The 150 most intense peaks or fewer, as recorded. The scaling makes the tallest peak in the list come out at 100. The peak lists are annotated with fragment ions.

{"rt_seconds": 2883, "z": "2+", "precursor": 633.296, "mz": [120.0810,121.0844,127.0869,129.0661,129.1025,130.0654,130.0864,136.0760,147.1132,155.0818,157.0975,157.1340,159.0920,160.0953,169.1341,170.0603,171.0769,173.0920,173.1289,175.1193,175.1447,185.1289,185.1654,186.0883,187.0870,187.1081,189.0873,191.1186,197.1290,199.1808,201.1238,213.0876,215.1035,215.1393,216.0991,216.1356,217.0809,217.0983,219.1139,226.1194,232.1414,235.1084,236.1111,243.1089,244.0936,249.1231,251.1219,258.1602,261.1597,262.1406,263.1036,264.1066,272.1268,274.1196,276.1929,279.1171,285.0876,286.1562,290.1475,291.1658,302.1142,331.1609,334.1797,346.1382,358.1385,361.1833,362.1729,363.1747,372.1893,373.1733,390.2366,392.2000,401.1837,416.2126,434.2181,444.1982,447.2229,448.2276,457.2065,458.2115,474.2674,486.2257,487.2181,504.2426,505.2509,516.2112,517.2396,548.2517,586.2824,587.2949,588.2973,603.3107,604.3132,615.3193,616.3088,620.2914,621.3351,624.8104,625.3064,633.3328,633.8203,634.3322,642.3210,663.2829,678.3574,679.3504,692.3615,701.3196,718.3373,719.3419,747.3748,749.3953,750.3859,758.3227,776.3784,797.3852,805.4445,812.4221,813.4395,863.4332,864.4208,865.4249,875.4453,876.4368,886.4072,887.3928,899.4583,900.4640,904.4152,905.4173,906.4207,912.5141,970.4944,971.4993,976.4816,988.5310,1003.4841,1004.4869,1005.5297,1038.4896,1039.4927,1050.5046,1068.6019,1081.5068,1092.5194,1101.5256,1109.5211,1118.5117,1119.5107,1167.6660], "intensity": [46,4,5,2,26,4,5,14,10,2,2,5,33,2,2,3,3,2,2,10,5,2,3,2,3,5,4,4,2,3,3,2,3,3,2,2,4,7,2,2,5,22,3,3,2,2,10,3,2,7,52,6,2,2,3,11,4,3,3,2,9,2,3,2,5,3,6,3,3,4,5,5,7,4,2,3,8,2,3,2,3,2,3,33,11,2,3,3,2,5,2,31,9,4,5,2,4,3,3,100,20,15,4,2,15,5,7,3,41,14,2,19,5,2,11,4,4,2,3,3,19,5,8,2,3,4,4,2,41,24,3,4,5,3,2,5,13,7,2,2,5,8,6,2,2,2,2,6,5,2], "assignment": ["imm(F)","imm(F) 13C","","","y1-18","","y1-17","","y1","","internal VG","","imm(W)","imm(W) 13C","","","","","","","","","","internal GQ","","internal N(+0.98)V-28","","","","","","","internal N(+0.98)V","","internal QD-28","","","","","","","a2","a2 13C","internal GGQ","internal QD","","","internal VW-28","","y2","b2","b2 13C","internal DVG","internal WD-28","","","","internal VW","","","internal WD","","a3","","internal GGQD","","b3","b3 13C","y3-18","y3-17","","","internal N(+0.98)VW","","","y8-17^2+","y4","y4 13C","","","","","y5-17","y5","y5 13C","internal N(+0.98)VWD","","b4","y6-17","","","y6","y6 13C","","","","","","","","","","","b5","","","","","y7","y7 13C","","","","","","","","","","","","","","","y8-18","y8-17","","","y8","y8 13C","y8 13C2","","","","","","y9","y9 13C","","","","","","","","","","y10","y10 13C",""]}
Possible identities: {"FN(+0.98)VWDVGGQDK": "99%"}
Mods: deamidation on N2 | Elemental formula: C57H80N14O19 | Calculated monoisotopic mass: 1264.5724 Da | Neutral mass: 1264.577 Da

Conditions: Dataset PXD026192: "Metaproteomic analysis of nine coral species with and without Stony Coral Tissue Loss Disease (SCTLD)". Conditions of this sample: organism: Pseudodiploria clivosa; material: coral nubbin (tissue with skeleton). The protein sample was treated with trypsin for digestion. Mass spectrometer used: Orbitrap Fusion Lumos.